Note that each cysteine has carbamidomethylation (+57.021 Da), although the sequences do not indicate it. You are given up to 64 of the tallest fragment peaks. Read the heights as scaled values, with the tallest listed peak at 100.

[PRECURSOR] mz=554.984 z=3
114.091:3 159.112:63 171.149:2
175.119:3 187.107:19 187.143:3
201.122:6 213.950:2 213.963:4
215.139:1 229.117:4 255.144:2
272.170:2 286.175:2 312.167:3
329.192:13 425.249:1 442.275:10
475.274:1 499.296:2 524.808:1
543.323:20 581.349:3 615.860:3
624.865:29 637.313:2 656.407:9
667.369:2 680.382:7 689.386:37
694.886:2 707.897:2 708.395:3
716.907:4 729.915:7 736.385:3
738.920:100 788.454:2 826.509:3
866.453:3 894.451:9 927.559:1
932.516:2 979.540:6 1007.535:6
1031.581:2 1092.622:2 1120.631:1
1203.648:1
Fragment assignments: -
Best match: no reliable match
Measured neutral mass: 1661.930 Da

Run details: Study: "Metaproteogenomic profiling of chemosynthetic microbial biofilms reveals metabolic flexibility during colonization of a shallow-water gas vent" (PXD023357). Recorded for this sample: organism: microbial mat metagenome (Epsilon- and Gammaproteobacteria); material: filamentous microbial biofilm; setting: shallow-water marine gas vent, about 3 m depth; extract: total protein, Laemmli buffer and urea, in-gel trypsin digest; method: label-free nanoLC-MS/MS, C18, Q Exactive HF, data-dependent acquisition. Proteins were subjected to digestion with trypsin.